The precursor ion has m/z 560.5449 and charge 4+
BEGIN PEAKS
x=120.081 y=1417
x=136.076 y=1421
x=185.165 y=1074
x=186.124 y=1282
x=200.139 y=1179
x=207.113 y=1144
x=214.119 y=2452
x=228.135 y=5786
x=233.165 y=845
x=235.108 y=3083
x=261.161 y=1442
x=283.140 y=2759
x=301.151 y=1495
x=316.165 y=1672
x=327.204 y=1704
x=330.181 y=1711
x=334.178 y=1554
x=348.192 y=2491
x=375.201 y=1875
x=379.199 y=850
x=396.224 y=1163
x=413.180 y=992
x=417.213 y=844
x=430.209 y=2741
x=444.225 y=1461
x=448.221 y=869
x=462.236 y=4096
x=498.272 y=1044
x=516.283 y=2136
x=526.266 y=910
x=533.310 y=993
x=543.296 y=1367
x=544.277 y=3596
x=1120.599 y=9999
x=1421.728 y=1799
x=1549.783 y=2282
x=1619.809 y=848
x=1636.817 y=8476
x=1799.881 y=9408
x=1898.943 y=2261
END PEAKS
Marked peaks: y12 1421.728 | y13 1549.783 | y14 1636.817 | y15 1799.881 | y16 1898.943 | b2 228.135 | a2 200.139 | NLV internal 327.204 | imm(Y) 136.076
Candidate: INLVYSQSRPNQDGLEHIR (prob. 0.90)
Mods: none
Formula: C96H155N31O31
Calculated monoisotopic mass: 2238.1505 Da
Explained intensity: 36%
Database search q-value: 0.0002
Protein's organism: Trichoplusia ni

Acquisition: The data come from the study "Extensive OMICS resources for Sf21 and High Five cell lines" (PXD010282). Organisms in this study: Spodoptera frugiperda and Trichoplusia ni. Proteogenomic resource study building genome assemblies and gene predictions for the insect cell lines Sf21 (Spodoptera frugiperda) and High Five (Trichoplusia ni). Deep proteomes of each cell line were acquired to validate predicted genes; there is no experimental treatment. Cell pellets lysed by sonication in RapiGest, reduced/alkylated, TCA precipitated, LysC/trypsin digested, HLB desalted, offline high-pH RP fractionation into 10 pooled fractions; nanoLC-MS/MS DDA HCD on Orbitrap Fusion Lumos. Recorded for this sample: strain: High Five; material: cells; extract: tryptic peptides, high pH reversed-phase prefractionated; method: MaxQuant Andromeda peak list, HCD FTMS. Proteins were proteolysed with trypsin. Peaks come from MaxQuant's processed lists, in which most multiply charged fragments are given as 1+.